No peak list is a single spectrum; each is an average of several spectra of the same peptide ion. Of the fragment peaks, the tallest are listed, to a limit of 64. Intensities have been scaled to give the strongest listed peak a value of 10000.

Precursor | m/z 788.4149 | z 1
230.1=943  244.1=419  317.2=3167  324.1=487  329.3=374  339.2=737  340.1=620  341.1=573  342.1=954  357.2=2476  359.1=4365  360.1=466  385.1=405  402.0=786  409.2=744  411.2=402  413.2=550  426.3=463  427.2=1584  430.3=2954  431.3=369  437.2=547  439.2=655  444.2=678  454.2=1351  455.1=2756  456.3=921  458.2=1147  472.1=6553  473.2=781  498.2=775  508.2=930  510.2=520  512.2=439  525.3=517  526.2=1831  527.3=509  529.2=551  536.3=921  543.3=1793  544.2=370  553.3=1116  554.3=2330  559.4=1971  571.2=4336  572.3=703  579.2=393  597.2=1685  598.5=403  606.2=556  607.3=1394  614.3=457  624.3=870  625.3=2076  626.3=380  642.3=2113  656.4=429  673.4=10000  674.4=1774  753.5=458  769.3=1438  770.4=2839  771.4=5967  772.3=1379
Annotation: 317.2 = y3 | 430.3 = y4 | 559.4 = y5 | 673.4 = y6 | 230.1 = b2 | 359.1 = b3 | 472.1 = b4 | 571.2 = b5 | 642.3 = b6 | 454.2 = b4-H2O | 553.3 = b5-H2O | 624.3 = b6-H2O | 543.3 = a5 | 770.4 = precursor-H2O | 771.4 = precursor-NH3 | 360.1 = b3 13C | 431.3 = y4 13C | 473.2 = b4 13C | 572.3 = b5 13C | 674.4 = y6 13C
Assignment: DNEIVAK 99%
Modified residues: none
Theoretical neutral mass: 787.4076 Da
Bond coverage: 6 of 6
Protein match: Large ribosomal subunit protein bL17 (rplQ, P0AG44)
Position in protein: 72-78
Taxon: Escherichia coli
Order not fixed by the main ion series: none

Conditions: Species sampled: Escherichia coli. Ion dissociation was performed by CID. Fragment m/z values are accurate only to about 0.5.